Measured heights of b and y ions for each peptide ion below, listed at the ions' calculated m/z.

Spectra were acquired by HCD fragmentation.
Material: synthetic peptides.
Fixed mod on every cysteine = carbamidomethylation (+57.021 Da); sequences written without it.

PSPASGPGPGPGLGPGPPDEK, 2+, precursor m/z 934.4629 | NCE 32
147.113|17 = y1
185.092|18 = b2
276.155|20 = y2
282.145|5 = b3
353.182|20 = b4
391.182|5 = y3
440.214|10 = b5
488.235|15 = y4
497.235|7 = b6
585.288|39 = y5
594.288|3 = b7
609.312|14 = y13^2
637.822|3 = y14^2
642.309|12 = y6
651.310|7 = b8
686.349|28 = y15^2
714.859|16 = y16^2
739.362|34 = y7
758.376|5 = y17^2
796.384|46 = y8
805.384|4 = b10
842.420|100 = y19^2
885.936|9 = y20^2
909.468|4 = y9
959.458|2 = b12
966.489|1 = y10
1063.542|18 = y11
1072.542|10 = b13
1120.563|6 = y12
1129.564|8 = b14
1217.616|29 = y13
1274.638|10 = y14
1283.638|4 = b16
1371.690|31 = y15
1380.691|2 = b17
1428.712|27 = y16
1515.744|7 = y17
1586.781|2 = y18
1592.770|3 = b19
1683.834|2 = y19
1721.813|1 = b20

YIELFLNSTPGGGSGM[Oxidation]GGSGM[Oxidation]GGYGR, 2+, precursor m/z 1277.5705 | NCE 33
175.119|10 = y1
232.140|19 = y2
277.155|74 = b2
395.204|10 = y3
406.197|100 = b3
452.225|11 = y4
509.247|26 = y5
519.281|39 = b4
666.350|21 = b5
713.304|14 = y7
737.296|7 = y17^2
779.434|8 = b6
914.378|11 = y10
1118.435|5 = y12
1262.489|7 = y14
1473.585|50 = y17
1574.632|8 = y18
1775.707|7 = y20

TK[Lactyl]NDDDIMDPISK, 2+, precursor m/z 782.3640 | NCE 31
147.113|29 = y1
234.145|59 = y2
302.171|66 = b2
347.229|10 = y3
416.214|14 = b3
444.282|100 = y4
559.309|8 = y5
665.795|2 = b11^2
690.349|18 = y6
709.311|4 = b12^2
761.295|7 = b6
803.433|8 = y7
874.379|2 = b7
918.460|8 = y8
1005.419|1 = b8
1033.487|6 = y9
1120.446|4 = b9
1148.514|9 = y10
1262.557|45 = y11

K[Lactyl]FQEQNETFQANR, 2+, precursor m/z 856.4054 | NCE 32
175.119|100 = y1
289.162|35 = y2
348.192|51 = b2
360.199|34 = y3
476.250|36 = b3
488.258|23 = y4
554.263|1 = y9^2
605.293|17 = b4
635.326|31 = y5
733.352|7 = b5
736.374|40 = y6
847.394|18 = b6
865.416|17 = y7
979.459|61 = y8
1077.485|4 = b8
1107.518|43 = y9
1224.553|1 = b9
1236.560|36 = y10
1364.619|35 = y11
1423.649|3 = b11
1511.687|4 = y12

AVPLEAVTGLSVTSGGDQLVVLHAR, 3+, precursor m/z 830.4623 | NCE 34
171.113|22 = b2
175.119|33 = y1
246.156|31 = y2
268.166|11 = b3
347.722|2 = y6^2
383.215|56 = y3
496.299|82 = y4
510.292|39 = b5
525.806|4 = y9^2
581.329|12 = b6
582.828|5 = y11^2
595.367|92 = y5
626.344|10 = y12^2
676.868|17 = y13^2
694.436|75 = y6
726.402|5 = y14^2
769.918|14 = y15^2
781.445|22 = b8
807.520|36 = y7
854.971|8 = y17^2
905.495|24 = y18^2
935.578|35 = y8
955.029|5 = y19^2
990.547|13 = y20^2
1050.605|16 = y9
1055.069|14 = y21^2
1107.627|31 = y10
1111.611|4 = y22^2
1160.137|6 = y23^2
1164.648|70 = y11
1251.680|84 = y12
1352.728|100 = y13
1451.797|22 = y14
1538.828|38 = y15
1651.913|6 = y16
1708.934|10 = y17
1809.982|11 = y18

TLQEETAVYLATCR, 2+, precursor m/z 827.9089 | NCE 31
175.119|100 = y1
215.139|43 = b2
335.150|7 = y2
343.198|22 = b3
436.197|17 = y3
472.240|13 = b4
507.234|20 = y4
601.283|18 = b5
620.318|13 = y5
773.368|10 = b7
783.382|56 = y6
882.450|39 = y7
953.487|37 = y8
1035.499|3 = b9
1054.535|15 = y9
1183.578|15 = y10
1312.620|18 = y11
1440.679|3 = y12

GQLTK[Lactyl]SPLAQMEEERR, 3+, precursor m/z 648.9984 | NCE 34
175.119|100 = y1
186.087|75 = b2
299.171|6 = b3
331.220|8 = y2
400.219|5 = b4
629.814|56 = y10^2
673.330|80 = y11^2
773.388|45 = y12^2
823.912|90 = y13^2
880.454|78 = y14^2
1258.621|8 = y10

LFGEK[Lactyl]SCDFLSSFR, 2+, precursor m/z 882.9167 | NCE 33
175.119|39 = y1
261.160|54 = b2
318.181|40 = b3
322.187|19 = y2
409.219|45 = y3
447.224|14 = b4
496.251|100 = y4
609.336|51 = y5
647.340|5 = b5
756.404|97 = y6
871.431|57 = y7
1504.674|17 = y12